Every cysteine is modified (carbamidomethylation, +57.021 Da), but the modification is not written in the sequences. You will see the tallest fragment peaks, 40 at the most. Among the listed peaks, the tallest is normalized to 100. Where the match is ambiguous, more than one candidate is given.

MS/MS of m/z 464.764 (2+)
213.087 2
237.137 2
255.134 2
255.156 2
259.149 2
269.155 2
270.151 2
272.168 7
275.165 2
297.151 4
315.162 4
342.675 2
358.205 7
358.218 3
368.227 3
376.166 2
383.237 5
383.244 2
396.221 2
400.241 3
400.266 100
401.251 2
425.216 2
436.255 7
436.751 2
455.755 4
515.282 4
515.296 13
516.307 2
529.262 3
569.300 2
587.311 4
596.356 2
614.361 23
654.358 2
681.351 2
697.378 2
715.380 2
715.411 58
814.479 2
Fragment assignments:
y3	400.266
y6	715.411
y5	614.361
y4	515.296
y8++	436.255
y6++	358.205
y3-NH3	383.237
p-H2O++	455.755
b4	315.162
b6	529.262
y7	814.479
b5-H2O	396.221
y5-H2O	596.356
DP internal	213.087
Plausible peptides:
* GGVTVDPRK | almost certain
Mods: none
Intensity explained: 79%
Bond coverage: 6 of 8
Protein match: Glutamate dehydrogenase (NEF87_004432, A0ABY6HZ48)
Location: 107-115
Order not fixed by the main ion series: P7-K9

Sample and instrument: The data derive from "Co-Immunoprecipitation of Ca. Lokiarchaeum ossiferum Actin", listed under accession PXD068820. The sample comes from Candidatus Lokiarchaeum ossiferum. Conditions of this sample: material: formaldehyde-crosslinked cell lysate; treatment: anti-Lokiactin antibody pull-down; extract: immunoprecipitation, on-bead digest. The proteins had been digested by trypsin. Data were collected on timsTOF HT.